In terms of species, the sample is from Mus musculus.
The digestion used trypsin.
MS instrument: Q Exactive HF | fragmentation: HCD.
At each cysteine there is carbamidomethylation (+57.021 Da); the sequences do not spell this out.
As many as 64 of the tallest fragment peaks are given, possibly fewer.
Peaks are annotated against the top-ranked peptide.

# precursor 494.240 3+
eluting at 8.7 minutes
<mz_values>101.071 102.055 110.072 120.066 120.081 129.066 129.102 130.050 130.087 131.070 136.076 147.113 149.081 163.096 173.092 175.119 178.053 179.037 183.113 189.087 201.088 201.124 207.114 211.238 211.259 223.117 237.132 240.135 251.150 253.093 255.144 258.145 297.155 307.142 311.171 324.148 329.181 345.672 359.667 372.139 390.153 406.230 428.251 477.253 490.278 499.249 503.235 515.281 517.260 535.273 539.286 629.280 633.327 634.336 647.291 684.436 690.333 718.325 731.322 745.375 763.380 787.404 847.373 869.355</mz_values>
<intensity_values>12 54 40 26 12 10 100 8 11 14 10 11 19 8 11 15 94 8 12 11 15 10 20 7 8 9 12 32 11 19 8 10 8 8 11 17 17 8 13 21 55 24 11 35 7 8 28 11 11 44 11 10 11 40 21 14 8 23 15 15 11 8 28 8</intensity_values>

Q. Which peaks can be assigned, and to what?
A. 120.066 y1 +T, 406.230 y4 +KAS, 535.273 y5 +E, 634.336 y6 +V, 763.380 y7 +E, 253.093 b2 +DH, 390.153 b3 +H, 503.235 b4 +I, 647.291 b6 +SG, 324.148 b6++, 718.325 b7 +A, 359.667 b7++, 847.373 b8 +E, 102.055 y1-H2O, 189.087 y2-H2O, 517.260 y5-H2O, 745.375 y7-H2O, 372.139 b3-H2O, 629.280 b6-H2O, 690.333 a7, 101.071 int(GA-CO), 129.066 int(GA), 173.092 int(AE-CO), 183.113 int(IS-H2O), 201.088 int(AE), 201.124 int(IS), 240.135 int(EK-H2O), 251.150 int(HI), 258.145 int(EK), 311.171 int(EKA-H2O), 329.181 int(EKA), 428.251 int(VEKA), 110.072 H immonium

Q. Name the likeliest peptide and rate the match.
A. DHHISGAEVEKAST - 99%

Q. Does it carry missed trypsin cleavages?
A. 1 (after K11).

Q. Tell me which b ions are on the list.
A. b2, b3, b4, b6, b7 and b8.

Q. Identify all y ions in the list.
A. y1, y4, y5, y6 and y7.